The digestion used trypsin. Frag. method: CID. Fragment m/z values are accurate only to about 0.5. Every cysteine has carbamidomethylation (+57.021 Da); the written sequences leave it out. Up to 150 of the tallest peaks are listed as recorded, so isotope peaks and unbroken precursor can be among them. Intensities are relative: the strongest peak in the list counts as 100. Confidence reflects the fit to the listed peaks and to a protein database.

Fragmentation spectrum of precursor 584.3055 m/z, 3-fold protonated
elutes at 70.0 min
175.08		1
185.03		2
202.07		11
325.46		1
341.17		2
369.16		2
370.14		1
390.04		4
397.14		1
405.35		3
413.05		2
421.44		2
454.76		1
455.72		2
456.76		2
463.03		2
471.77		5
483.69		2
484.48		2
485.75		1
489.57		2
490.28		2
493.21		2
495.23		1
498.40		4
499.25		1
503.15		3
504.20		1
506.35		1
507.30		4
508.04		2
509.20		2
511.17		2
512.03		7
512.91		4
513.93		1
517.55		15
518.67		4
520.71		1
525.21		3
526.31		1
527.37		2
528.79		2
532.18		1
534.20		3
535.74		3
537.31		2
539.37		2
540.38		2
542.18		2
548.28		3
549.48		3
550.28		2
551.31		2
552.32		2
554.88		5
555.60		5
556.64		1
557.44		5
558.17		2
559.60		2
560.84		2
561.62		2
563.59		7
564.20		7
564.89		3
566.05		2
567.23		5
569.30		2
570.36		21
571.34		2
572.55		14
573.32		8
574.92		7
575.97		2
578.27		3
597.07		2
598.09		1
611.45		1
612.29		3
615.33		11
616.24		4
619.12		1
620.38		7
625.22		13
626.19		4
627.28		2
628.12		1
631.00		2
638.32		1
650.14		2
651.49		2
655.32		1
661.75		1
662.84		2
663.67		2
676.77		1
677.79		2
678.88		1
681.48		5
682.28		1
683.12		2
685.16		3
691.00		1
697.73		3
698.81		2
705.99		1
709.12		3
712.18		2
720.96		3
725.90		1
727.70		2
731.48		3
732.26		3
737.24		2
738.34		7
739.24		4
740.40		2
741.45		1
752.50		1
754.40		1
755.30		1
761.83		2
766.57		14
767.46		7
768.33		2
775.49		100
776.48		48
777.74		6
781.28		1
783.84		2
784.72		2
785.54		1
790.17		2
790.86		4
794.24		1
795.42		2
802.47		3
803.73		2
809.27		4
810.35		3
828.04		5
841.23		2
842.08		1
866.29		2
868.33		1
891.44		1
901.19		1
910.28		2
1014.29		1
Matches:
1. SNPDKLWTALLDSYK	0.99
Mods: none
Chemical formula: C80H123N19O25
Monoisotopic mass: 1749.8938 Da
Intensity explained: 28%
Precursor neutral mass: 1749.895 Da
Fragment annotation: b2 202.07; y13 3+ 517.55; y5 625.22; y5 isotope 626.19; y6 738.34; y6 isotope 739.24; y13-H2O 2+ 766.57; y13 2+ 775.49